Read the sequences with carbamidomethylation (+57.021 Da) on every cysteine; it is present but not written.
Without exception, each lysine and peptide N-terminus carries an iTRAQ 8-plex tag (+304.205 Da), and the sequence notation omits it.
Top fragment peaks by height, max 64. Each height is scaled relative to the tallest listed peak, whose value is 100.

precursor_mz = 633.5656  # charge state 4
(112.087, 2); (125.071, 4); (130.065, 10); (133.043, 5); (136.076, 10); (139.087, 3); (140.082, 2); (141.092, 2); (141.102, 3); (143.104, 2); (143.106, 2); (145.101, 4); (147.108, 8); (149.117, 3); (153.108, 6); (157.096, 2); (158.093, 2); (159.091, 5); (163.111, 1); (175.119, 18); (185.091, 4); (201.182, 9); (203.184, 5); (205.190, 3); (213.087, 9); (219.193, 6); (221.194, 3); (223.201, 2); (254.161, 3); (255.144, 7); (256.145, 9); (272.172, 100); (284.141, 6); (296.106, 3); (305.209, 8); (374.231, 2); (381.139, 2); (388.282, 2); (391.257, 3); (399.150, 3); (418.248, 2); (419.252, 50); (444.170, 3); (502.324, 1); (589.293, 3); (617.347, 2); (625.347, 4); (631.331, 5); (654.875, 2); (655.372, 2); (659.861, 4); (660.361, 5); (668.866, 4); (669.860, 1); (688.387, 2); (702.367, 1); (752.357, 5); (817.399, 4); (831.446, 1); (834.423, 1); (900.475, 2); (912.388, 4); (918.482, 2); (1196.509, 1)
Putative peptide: NPDADKSPWCYTTDPR (confident, 99%)
Modifications: only the fixed ones | Molecular formula: C96[13C]14H167N29[15N]2O35S | Monoisotopic mass: 2530.2372 Da | Error: -1.5 ppm | Matched intensity: 71% | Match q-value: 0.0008 | Protein: Plasminogen (PLG, Q7M323) | Position in protein: 92-107 | Species: Capra hircus | Order taken from the database: P2-D3, P8-W9, T12-D14
Marked peaks: 272.172 [y2], 419.252 [b1], 175.119 [y1], 136.076 [imm Y], 256.145 [int. PW-CO], 213.087 [int. PD], 255.144 [y2-NH3], 284.141 [int. PW], 159.091 [imm W], 133.043 [imm C(cam)], 631.331 [b3], 660.361 [b7-NH3(2+)], 752.357 [y6], 668.866 [b7(2+)], 659.861 [b7-H2O(2+)], 817.399 [b5], 185.091 [int. SP], 625.347 [b6(2+)], 912.388 [y7], 399.150 [int. PDAD], 391.257 [a1], 589.293 [y5], 444.170 [int. PWC], 254.161 [y2-H2O], 158.093 [y1-NH3], 157.096 [int. SP-CO], 112.087 [imm R-NH3], 918.482 [int. PDADKS], 702.367 [b4], 831.446 [int. PDADK]

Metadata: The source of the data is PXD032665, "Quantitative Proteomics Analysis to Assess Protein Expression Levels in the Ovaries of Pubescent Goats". Biological source: Capra hircus. Conditions of this sample: strain: Anhui white goat; material: ovary; itraq mix: prepubertal and pubertal ovaries. Peptides were produced with trypsin as the protease. The peptides were measured on Q Exactive HF.